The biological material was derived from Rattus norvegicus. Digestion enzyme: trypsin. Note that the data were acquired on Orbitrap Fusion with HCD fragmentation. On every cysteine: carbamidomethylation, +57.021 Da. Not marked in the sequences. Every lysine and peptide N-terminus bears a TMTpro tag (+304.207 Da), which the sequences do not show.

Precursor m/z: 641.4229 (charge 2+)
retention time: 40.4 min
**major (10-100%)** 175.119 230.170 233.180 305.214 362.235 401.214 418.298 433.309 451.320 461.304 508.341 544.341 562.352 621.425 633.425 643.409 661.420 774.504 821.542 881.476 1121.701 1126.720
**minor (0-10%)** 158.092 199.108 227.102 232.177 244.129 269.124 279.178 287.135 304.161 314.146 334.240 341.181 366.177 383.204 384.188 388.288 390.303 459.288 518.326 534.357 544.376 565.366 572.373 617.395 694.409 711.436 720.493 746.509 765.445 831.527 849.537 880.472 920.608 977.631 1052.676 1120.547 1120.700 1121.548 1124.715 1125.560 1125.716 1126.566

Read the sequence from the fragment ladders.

The neutral mass calculated from the precursor m/z 641.4229 and charge 2+ is 1280.831 Da.

y ions read from the C-terminal end; the starting point is water plus a proton (19.018):
y1 451.320: +432.302 = K(+304.21)
y2 508.341: +57.021 = G
y3 621.425: +113.084 = L/I
y4 720.493: +99.068 = V
y5 821.542: +101.049 = T
y6 920.608: +99.066 = V
Spacing between the final y ion and MH+: 361.23 = G with the terminal +304.21

The b ions, taken from the N-terminus, build up from a proton (1.007):
b1 362.235: +361.228 = G with the terminal +304.21
b2 461.304: +99.069 = V
b3 562.352: +101.048 = T
b4 661.420: +99.068 = V
b5 774.504: +113.084 = L/I
b6 831.527: +57.023 = G
MH+ minus water minus the last b ion: 432.30 = K(+304.21)

The spectrum matches GVTVIGK, whose calculated mass is 1280.831 Da. The steps do not tell L from I, so the letters chosen there are not shown by the ladders.

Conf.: almost certain
Interpreted peaks:
305.214  tag ion
334.240  a1
362.235  b1
433.309  a2
451.320  y1
461.304  b2
508.341  y2
534.357  a3
544.341  b3-H2O
562.352  b3
621.425  y3
633.425  a4
643.409  b4-H2O
661.420  b4
720.493  y4
746.509  a5
774.504  b5
821.542  y5
831.527  b6
920.608  y6